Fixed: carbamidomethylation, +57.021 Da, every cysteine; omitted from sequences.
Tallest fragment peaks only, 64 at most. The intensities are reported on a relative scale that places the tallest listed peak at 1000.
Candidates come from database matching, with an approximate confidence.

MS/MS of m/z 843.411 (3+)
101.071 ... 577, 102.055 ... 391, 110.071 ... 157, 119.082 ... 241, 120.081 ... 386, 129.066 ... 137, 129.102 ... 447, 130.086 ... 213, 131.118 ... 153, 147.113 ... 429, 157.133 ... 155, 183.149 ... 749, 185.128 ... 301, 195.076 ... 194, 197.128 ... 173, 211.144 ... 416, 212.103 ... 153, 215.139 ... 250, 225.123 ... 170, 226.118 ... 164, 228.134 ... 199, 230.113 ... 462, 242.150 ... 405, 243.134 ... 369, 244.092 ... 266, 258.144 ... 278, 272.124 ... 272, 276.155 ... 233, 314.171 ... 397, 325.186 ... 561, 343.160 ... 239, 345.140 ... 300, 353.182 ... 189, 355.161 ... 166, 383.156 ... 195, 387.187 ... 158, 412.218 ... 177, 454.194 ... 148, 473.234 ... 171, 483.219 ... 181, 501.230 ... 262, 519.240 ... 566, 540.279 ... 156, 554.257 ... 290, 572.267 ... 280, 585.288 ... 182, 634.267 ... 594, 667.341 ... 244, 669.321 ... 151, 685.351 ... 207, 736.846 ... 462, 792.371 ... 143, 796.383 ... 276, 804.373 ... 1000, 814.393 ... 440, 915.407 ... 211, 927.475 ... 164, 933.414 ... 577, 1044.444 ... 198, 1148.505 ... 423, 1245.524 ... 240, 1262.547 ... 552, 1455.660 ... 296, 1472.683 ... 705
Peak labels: y1 = 147.11; y2 = 276.16; y4 = 519.24; y5 = 634.27; y7 = 804.37; y8 = 933.41; y10 = 1148.51; y11 = 1262.55; y13 = 1472.68; y13 2+ = 736.85; b2 = 230.11; b3 = 345.14; b5 = 501.23; b6 = 572.27; b7 = 685.35; b8 = 814.39; b9 = 927.48; y1-H2O = 129.10; y1-NH3 = 130.09; y2-H2O = 258.14; y3-H2O = 387.19; y8-H2O = 915.41; y9-NH3 = 1044.44; y11-NH3 = 1245.52; y13-NH3 = 1455.66; b2-H2O = 212.10; b5-H2O = 483.22; b6-H2O = 554.26; b7-H2O = 667.34; b8-H2O = 796.38; a5 = 473.23; internal AL-CO = 157.13; internal PL-CO = 183.15; internal AL = 185.13; internal PL = 211.14; internal LE-CO = 215.14; internal LE-H2O = 225.12; internal QP = 226.12; internal LN = 228.13; internal IQ = 242.15; internal LE = 243.13; internal QD = 244.09; internal DGV = 272.12; internal ALE = 314.17; internal PLN = 325.19; internal IDN = 343.16; internal PLNS = 412.22; internal PLNSQ = 540.28; internal PLNSQE = 669.32; imm(Q) = 101.07; imm(E) = 102.06
Rank 1: TQDGVALEIQPLNSQEGIDNEEK selected as M+1 (probable, 90%)
PTMs: none
Elemental formula: C105H171N29O43
From protein: Plasma membrane calcium-transporting ATPase 4 (ATP2B4, P23634)
Location: 315-337
Precursor neutral mass: 2527.211 Da (M+1 peak)
Order taken from the database: T1-Q2, G4-V5, P11-L12, S14-Q15, G17-I18, N20-E21

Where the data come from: The sample was sourced from Homo sapiens. Sample conditions: material: T lymphocyte nuclei; extract: TiO2 phosphopeptide enrichment; silac mix: resting vs IL-2 stimulated 5 min. The proteins underwent trypsin digestion. The fragments were produced by HCD.